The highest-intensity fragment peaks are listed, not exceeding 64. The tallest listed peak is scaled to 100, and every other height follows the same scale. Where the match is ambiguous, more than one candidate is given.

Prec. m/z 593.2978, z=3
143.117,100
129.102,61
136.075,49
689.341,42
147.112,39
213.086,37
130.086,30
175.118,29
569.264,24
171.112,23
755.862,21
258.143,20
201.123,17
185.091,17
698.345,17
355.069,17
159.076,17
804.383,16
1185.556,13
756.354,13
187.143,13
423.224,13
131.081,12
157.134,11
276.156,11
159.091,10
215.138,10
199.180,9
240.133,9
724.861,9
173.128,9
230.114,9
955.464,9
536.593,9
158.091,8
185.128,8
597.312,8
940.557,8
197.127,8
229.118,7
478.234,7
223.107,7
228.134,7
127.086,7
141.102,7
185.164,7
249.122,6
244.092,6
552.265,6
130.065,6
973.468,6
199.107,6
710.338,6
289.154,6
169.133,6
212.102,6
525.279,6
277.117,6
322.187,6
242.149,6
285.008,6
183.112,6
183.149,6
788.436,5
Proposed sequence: GLPDW[Oxidation]LVRDSAEFEK [50%]
Neutral mass: 1776.872 Da
Annotation: {"y1-H2O": 129.102, "y1-NH3": 130.086, "a2": 143.117, "y1": 147.112, "imm(W)": 159.091, "b2": 171.112, "y2-H2O": 258.143, "y2": 276.156, "y3": 423.224, "y13^3+": 536.593, "y4": 552.265, "y10^2+": 597.312, "y11-H2O^2+": 689.341, "b6": 698.345, "y6": 710.338, "y12^2+": 755.862, "y13^2+": 804.383}

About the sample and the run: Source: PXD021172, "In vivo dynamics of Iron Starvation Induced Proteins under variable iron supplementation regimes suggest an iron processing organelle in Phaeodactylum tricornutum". The sample comes from Phaeodactylum tricornutum. Experimental condition: material: cells. The proteins had been digested by trypsin. Note that the instrument was Q Exactive Plus.